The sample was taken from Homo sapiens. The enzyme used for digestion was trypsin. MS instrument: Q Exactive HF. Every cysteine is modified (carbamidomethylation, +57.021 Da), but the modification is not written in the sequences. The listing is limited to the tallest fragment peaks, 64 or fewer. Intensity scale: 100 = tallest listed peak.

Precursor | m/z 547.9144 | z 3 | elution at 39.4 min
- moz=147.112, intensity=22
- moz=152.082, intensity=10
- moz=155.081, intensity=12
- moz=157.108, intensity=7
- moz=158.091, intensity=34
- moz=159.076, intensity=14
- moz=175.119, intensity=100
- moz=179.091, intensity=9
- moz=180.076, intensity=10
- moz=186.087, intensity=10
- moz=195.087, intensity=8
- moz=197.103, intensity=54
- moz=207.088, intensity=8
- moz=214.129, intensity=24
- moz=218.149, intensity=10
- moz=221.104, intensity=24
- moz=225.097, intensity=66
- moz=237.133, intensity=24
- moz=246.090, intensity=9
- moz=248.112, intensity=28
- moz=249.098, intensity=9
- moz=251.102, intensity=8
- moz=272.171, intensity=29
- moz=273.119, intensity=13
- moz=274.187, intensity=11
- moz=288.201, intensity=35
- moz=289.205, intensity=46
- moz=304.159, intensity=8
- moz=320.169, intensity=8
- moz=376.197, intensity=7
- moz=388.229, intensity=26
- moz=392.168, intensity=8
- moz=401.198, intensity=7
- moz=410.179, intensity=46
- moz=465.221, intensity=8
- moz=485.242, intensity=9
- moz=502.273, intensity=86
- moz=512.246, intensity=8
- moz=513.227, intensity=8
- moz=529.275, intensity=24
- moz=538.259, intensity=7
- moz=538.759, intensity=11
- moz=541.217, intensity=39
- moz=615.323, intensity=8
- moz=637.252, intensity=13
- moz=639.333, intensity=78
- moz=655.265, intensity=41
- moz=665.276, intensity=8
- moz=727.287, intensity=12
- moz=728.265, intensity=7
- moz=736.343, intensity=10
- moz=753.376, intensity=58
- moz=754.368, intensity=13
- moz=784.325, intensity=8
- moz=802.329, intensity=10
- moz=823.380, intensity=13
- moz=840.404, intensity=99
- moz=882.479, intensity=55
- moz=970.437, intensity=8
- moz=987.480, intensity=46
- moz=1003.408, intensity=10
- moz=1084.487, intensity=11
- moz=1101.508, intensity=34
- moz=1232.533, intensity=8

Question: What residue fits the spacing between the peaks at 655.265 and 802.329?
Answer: It works out to 147.064, which fits phenylalanine (F) (residue mass 147.068).

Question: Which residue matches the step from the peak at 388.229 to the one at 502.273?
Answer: The residue matching the gap of 114.044 is asparagine (N), residue mass 114.043.

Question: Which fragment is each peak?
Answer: y1-H2O (157.11), y1-NH3 (158.09), SA internal (159.08), y1 (175.12), AN internal (186.09), a2 (197.10), b2-H2O (207.09), b2 (225.10), NM internal (246.09), SAN internal (273.12), y2 (274.19), y5(2+) (320.17), y3 (388.23), b4-H2O (392.17), b4 (410.18), HNNV internal (465.22), y4-NH3 (485.24), y4 (502.27), a5 (513.23), b5 (541.22), b6-H2O (637.25), y5 (639.33), b6 (655.27), y6-NH3 (736.34), y6 (753.38), b7-H2O (784.33), b7 (802.33), y7-NH3 (823.38), y7 (840.40), y8-NH3 (970.44), y8 (987.48), b9 (1003.41), y9-NH3 (1084.49), y9 (1101.51)

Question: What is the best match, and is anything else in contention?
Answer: HSANMNFSNHNNVR
Estimated confidence: 99%

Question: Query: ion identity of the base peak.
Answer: Assignment for m/z 175.119: y1, i.e. the last residue (R), charge 1+.

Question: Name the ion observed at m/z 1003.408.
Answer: m/z 1003.408 is identified as b9, representing the first 9 residues (HSANMNFSN), charge 1+.